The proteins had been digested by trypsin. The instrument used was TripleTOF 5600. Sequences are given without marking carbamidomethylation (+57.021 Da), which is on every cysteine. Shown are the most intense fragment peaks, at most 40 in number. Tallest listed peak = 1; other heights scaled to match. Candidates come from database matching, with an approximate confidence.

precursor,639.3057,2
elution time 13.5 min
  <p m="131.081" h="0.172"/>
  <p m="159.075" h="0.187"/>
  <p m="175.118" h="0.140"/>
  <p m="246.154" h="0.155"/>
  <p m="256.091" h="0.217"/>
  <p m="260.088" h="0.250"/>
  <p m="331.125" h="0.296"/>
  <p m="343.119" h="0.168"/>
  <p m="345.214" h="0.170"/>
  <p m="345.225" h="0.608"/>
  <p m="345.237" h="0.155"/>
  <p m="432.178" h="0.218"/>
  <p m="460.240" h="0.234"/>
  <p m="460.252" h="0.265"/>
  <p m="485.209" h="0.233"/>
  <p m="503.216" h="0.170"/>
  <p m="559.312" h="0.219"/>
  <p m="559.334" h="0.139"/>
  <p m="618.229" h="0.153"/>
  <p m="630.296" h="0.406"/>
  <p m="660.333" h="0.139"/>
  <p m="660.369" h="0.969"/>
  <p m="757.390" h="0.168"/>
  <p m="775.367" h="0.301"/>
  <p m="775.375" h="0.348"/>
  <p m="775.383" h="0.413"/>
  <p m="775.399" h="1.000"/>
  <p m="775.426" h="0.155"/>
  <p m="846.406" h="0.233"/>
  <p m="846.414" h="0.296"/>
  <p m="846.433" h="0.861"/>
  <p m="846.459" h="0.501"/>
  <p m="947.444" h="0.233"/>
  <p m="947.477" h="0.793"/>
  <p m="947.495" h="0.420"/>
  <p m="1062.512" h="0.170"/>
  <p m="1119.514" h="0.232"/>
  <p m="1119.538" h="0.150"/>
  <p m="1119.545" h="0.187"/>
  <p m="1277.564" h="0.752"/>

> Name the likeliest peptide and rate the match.
ASGDTADTVDVAR
Posterior probability: 0.90

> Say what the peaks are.
175.12 y1 | 246.15 y2 | 345.23 y3 | 460.25 y4 | 559.31 y5 | 660.37 y6 | 775.40 y7 | 846.43 y8 | 947.48 y9 | 1062.51 y10 | 1119.54 y11 | 159.08 b2 | 331.13 b4 | 432.18 b5 | 503.22 b6 | 618.23 b7 | 757.39 y7-H2O | 485.21 b6-H2O | 131.08 a2 | 630.30 precursor-H2O^2 | 260.09 int. SGD

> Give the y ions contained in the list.
y1, y2, y3, y4, y5, y6, y7, y8, y9, y10 and y11.

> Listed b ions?
b2, b4, b5, b6 and b7.

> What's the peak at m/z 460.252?
At m/z 460.252 the ion is y4, which denotes the last 4 residues (DVAR), charge 1+.

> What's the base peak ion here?
m/z 775.399 corresponds to y7, i.e. the last 7 residues (DTVDVAR), charge 1+.